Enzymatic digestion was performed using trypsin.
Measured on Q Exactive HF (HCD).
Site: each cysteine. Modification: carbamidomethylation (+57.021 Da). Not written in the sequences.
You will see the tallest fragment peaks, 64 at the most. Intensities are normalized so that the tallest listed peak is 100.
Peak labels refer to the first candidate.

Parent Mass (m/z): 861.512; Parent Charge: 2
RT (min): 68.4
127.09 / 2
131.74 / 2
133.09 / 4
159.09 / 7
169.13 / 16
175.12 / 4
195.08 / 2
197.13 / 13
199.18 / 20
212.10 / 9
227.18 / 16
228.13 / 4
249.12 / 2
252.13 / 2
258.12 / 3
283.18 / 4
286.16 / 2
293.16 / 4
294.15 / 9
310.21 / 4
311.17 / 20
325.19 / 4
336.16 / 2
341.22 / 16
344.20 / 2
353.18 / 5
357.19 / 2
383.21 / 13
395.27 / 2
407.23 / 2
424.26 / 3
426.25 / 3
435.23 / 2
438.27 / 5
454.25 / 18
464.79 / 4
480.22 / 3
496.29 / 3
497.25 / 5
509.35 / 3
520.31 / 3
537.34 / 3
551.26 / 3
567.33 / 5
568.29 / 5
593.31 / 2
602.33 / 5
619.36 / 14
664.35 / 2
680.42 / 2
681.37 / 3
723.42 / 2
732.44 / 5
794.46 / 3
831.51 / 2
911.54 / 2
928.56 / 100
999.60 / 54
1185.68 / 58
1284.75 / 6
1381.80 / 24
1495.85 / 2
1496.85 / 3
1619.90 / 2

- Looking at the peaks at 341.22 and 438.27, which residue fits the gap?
  With a residue mass of 97.05, proline (P) matches the gap of 97.05.

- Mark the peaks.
  y1 +R at 175.12 | y5 at 619.36 | y6 +L at 732.44 | y7 +V at 831.51 | y8 +P at 928.56 | y8^2+ at 464.79 | y9 +A at 999.60 | y10 +W at 1185.68 | y11 +V at 1284.75 | y12 +P at 1381.80 | y13 +N at 1495.85 | b2 +LI at 227.18 | b3 +N at 341.22 | b4 +P at 438.27 | b5 +V at 537.34 | b6 +W at 723.42 | b7 +A at 794.46 | y5-NH3 at 602.33 | y8-NH3 at 911.54 | b5-NH3 at 520.31 | a2 at 199.18 | a5 at 509.35 | PV-CO internal at 169.13 | PV internal at 197.13 | NP internal at 212.10 | IN internal at 228.13 | FT internal at 249.12 | WA internal at 258.12 | VW internal at 286.16 | PVL internal at 310.21 | NPV internal at 311.17 | INP internal at 325.19 | PVF internal at 344.20 | VWA internal at 357.19 | PVW internal at 383.21 | INPV internal at 424.26 | PVWA internal at 454.25 | NPVW internal at 497.25 | imm. W at 159.09 | y13 iso1 at 1496.85

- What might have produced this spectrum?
  LINPVWAPVLPVFTR (99%)

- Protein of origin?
  Ammonia monooxygenase, subunit B (amoB, A0A0S4KWM9), residues 402 to 416.